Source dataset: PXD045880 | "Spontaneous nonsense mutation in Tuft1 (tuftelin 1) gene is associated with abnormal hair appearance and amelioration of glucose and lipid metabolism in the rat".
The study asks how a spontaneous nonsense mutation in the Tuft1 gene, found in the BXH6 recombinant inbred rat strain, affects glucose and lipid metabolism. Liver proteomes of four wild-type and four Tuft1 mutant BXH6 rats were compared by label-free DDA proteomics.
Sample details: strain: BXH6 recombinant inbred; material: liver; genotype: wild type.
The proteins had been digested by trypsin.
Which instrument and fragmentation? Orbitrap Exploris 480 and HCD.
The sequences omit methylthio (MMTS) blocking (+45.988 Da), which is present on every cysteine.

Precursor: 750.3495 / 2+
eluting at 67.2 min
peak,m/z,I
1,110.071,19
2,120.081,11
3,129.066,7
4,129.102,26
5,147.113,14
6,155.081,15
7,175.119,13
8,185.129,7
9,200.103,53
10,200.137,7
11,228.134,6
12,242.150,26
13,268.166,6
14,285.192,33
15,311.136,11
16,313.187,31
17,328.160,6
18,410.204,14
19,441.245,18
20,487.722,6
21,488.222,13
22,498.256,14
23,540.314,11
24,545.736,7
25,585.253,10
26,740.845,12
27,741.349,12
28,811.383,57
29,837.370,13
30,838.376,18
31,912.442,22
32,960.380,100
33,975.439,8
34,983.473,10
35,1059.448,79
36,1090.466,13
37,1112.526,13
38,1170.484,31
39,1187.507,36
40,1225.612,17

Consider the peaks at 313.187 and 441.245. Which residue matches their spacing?
Difference 128.058, in line with glutamine (Q) (residue mass 128.059).

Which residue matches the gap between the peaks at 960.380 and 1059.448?
A residue mass of 99.068, that of valine (V), matches the observed gap of 99.068.

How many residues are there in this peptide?
Residues: 14.

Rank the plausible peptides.
1. AGALQVCPTDSYTK (confidence 99%)

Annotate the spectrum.
mz,ion
129.066,b(2)
129.102,y(1)-H2O
147.113,y(1)
185.129,AL internal
200.103,b(3)
200.137,QV-CO internal
228.134,QV internal
242.150,LQ internal
285.192,a(4)
313.187,b(4)
441.245,b(5)
498.256,y(4)
540.314,b(6)
585.253,y(10)-H2O(2+)
741.349,p-H2O(2+)
811.383,y(7)
960.380,y(8)
1059.448,y(9)
1170.484,y(10)-NH3
1187.507,y(10)
Probably mixed in: FKLEAPDADELPR/2 at m/z 750.89, with y(1) 175.119, y(8) 912.442, y(9) 983.473, y(10) 1112.526, y(11) 1225.612